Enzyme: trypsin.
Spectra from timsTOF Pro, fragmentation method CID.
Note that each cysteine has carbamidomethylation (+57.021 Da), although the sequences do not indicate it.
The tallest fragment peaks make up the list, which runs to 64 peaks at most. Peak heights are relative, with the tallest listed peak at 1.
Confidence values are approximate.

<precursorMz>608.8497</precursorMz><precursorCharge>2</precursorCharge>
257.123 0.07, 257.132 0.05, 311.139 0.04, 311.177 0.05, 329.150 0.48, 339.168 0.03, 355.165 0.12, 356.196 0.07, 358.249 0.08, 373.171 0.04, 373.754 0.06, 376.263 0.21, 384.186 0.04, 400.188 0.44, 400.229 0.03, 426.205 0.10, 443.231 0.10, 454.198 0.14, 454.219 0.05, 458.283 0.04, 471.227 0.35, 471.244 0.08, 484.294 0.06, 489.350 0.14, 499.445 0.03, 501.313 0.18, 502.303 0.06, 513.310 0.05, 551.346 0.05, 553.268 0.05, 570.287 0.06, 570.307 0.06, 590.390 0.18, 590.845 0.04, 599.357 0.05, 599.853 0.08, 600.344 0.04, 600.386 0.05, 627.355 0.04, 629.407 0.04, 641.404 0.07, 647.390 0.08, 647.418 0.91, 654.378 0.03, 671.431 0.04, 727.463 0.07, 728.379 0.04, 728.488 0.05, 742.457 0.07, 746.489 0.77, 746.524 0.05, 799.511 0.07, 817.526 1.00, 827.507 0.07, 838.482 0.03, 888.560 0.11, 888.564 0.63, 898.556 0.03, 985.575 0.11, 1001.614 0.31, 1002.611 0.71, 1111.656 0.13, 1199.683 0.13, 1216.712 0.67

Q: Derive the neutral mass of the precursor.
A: 1215.685 Da, which is the difference m/z − 1.00728 multiplied by 2.

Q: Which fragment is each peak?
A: y3 +KTK at 376.263; y4 +I at 489.350; y5 +T at 590.390; y6 +G at 647.418; y7 +V at 746.489; y8 +A at 817.526; y9 +A at 888.560; y10 +N at 1002.611; y11^2+ +V at 551.346; b3 +DVN at 329.150; b4 +A at 400.188; b5 +A at 471.227; y3-H2O at 358.249; y6-H2O at 629.407; y8-H2O at 799.511; y10-NH3 at 985.575; b3-H2O at 311.139; b5-NH3 at 454.198; b6-NH3 at 553.268; a5 at 443.231; parent-H2O^2+ at 599.853; parent-NH3^2+ at 600.344; parent at 1216.712; int. VNAA at 356.196

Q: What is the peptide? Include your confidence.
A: DVNAAVGTIKTK, probability 99%

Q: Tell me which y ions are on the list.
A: y3, y4, y5, y6, y7, y8, y9, y10 and y11.

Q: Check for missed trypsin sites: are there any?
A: Yes, 1: after K10.

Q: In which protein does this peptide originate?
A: Tubulin alpha-2 chain (TUBA2, B9DGT7), residues 327 to 338; it is shared, with other genes numbering 6.